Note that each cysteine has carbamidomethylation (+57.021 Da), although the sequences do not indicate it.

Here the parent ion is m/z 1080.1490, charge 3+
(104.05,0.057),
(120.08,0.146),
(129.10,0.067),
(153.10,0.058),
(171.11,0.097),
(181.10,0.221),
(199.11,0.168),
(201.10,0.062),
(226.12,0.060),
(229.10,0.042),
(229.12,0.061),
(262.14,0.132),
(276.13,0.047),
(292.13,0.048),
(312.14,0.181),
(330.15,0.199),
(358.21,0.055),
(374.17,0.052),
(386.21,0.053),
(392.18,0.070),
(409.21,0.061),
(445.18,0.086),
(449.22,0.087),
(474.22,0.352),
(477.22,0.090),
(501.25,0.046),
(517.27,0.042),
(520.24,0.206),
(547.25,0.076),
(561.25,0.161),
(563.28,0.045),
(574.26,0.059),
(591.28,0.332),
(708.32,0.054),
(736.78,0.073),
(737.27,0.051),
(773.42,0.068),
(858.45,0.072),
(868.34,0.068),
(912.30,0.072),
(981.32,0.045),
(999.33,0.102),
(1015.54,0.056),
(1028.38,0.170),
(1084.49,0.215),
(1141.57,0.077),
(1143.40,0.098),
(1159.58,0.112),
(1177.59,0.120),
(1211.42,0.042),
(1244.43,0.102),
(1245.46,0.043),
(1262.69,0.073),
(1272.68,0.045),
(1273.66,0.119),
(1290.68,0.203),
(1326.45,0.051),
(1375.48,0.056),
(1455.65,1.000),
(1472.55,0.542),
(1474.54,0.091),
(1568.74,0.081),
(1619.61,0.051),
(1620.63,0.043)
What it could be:
- QFNKPLFSASGLPTMFPMTDCCFSPDDK [99%]
Modifications: only the fixed ones | Formula: C143H212N34O44S4 | Monoisotopic mass: 3237.4280 Da | Error: -0.9 ppm | Share of listed intensity explained: 48% | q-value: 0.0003 | Stretches of unproven order: Q1-F2, N3-A9, S10-G11, P13-M15, P25-D26, D27-K28
Peak assignments:
| m/z | ion |
|---|---|
| 262.14 | y2 |
| 474.22 | y4 |
| 561.25 | y5 |
| 708.32 | y6 |
| 868.34 | y7 |
| 1028.38 | y8 |
| 1143.40 | y9 |
| 1244.43 | y10 |
| 1375.48 | y11 |
| 1472.55 | y12 |
| 736.78 | y12(2+) |
| 1619.61 | y13 |
| 276.13 | b2 |
| 517.27 | b9(2+) |
| 1177.59 | b11 |
| 1290.68 | b12 |
| 129.10 | y1-H2O |
| 229.10 | y4-NH3(2+) |
| 501.25 | b4-NH3 |
| 858.45 | b7-NH3 |
| 1015.54 | b9-H2O |
| 1159.58 | b11-H2O |
| 1272.68 | b12-H2O |
| 1273.66 | b12-NH3 |
| 1262.69 | a12 |
| 312.14 | int PTM-H2O |
| 330.15 | int PTM |
| 358.21 | int PLF |
| 477.22 | int PTMF |
| 104.05 | immonium M |
| 120.08 | immonium F |

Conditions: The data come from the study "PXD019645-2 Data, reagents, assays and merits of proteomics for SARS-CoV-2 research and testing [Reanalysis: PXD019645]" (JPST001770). enzyme=trypsin. The instrument used was Orbitrap Fusion Lumos.